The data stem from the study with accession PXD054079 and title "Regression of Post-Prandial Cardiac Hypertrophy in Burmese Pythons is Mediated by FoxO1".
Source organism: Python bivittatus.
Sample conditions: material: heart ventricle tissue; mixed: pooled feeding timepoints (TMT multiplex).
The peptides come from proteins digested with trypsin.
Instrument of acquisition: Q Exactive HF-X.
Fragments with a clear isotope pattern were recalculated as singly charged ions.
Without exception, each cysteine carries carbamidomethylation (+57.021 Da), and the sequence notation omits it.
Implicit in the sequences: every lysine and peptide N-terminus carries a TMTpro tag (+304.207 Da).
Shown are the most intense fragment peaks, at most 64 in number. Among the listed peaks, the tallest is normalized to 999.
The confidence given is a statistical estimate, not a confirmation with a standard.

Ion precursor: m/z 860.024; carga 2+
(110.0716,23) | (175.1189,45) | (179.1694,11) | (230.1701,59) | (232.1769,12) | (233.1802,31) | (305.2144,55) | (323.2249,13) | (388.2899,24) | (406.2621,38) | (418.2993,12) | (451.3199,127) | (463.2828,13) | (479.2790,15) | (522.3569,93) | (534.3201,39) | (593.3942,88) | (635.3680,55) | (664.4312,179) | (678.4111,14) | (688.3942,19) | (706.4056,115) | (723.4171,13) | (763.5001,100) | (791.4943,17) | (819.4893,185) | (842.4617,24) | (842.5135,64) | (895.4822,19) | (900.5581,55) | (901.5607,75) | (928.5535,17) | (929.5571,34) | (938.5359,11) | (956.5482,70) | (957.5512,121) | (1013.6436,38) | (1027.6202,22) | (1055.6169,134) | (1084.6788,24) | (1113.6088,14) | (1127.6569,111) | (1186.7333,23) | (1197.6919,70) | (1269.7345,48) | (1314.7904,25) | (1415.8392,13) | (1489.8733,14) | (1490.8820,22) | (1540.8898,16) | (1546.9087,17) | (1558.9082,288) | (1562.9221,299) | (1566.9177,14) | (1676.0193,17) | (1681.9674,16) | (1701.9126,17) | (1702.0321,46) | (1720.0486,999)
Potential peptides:
* TGATALHVAAAK (confidence 99%)
Elemental formula: C64[13C]14H133N17[15N]4O21; Explained intensity: 38%; Bond coverage: 11 of 11; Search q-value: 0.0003
Assigned peaks: 819.49 (b(6)), 664.43 (y(4)), 1055.62 (b(8)), 451.32 (y(1)), 706.41 (b(5)), 763.50 (y(5)), 522.36 (y(2)), 593.39 (y(3)), 956.55 (b(7)), 1197.69 (b(10)), 635.37 (b(4)), 900.56 (y(6)), 305.21 (whole tag), 534.32 (b(3)), 1013.64 (y(7)), 406.26 (b(1)), 1084.68 (y(8)), 110.07 (immonium H), 1027.62 (a(8)), 688.39 (b(5)-H2O), 791.49 (a(6)), 928.55 (a(7)), 678.41 (a(5)), 463.28 (b(2)), 938.54 (b(7)-H2O)